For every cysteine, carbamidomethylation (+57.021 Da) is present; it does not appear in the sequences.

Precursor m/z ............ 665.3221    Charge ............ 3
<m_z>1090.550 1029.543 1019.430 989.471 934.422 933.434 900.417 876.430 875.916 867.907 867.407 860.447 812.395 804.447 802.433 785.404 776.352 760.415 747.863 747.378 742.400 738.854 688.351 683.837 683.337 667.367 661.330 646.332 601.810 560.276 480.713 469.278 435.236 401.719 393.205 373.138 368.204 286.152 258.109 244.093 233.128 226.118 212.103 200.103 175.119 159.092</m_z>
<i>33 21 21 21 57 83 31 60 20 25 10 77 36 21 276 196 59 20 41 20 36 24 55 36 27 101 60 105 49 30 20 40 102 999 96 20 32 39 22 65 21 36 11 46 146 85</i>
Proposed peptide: KDQEQYWVDPNRPYR - 99%
PTMs: none
Elemental formula: C89H128N26O27
Monoisotopic mass: 1992.9442 Da
Precursor mass error: +0.1 ppm
Share of listed intensity explained: 72%
Bond coverage: 8 of 14
Observed mass: 1992.944 Da
Order not fixed by the main ion series: Q3-E4, W7-D9, P10-R12, P13-Y14
Labelled peaks: {"175.119": "y_1", "435.236": "y_3", "802.433": "y_6", "401.719": "y_6^2", "601.810": "y_9^2", "683.337": "y_10^2", "747.378": "y_11^2", "875.916": "y_13^2", "933.434": "y_14^2", "688.351": "y_5-17", "785.404": "y_6-17", "393.205": "y_6-17^2", "900.417": "y_7-17", "738.854": "y_11-17^2", "867.407": "y_13-17^2", "226.118": "b_2-18", "480.713": "b_7-18^2", "212.103": "internal PN", "244.093": "internal DQ", "258.109": "internal QE", "368.204": "internal PNR", "373.138": "internal DQE", "159.092": "W immonium", "683.837": "y_10^2+i"}

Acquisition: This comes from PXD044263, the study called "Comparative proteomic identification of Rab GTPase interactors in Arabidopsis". Sample source (organism): Arabidopsis thaliana. Sample conditions: strain: Col-0; material: roots; treatment: naphthyl acetic acid; dose: 5 µM; time: 3 days after treatment (17 days growth); medium: 0.3x Murashige and Skoog, 1% sucrose, liquid; extract: anti-GFP co-immunoprecipitation of crosslinked microsomes. The digestion used trypsin. Instrument: Q Exactive.